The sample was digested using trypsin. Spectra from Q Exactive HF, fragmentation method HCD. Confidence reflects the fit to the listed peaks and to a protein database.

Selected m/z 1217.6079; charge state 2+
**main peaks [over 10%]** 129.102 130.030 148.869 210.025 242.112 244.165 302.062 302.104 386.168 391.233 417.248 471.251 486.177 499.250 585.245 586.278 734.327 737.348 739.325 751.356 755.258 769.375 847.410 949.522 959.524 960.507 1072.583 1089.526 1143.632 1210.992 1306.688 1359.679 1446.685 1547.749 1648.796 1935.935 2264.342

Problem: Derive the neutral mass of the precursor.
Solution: (m/z − 1.00728) × 2 = 2433.201 Da.

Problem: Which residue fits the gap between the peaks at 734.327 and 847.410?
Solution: The two peaks differ by 113.083; this matches leucine or isoleucine (L/I), residue mass 113.084.

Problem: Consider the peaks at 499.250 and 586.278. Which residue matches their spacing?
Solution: They sit 87.028 apart, and that matches serine (S) (residue mass 87.032).

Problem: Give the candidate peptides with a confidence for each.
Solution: DVGNISSITTSNGVELLSDDELR
Confidence: 0.90

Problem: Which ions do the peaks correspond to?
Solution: 1648.80 y15 | 734.33 y6 | 386.17 b4 | 960.51 y8 | 499.25 b5 | 1547.75 y14 | 1089.53 y9 | 847.41 y7 | 1446.69 y13 | 1935.94 y18 | 769.38 b8-17 | 586.28 b6 | 1359.68 y12 | 471.25 a5 | 417.25 y3

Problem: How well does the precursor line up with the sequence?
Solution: Theoretical m/z = 1217.6008, thus error = +5.8 ppm.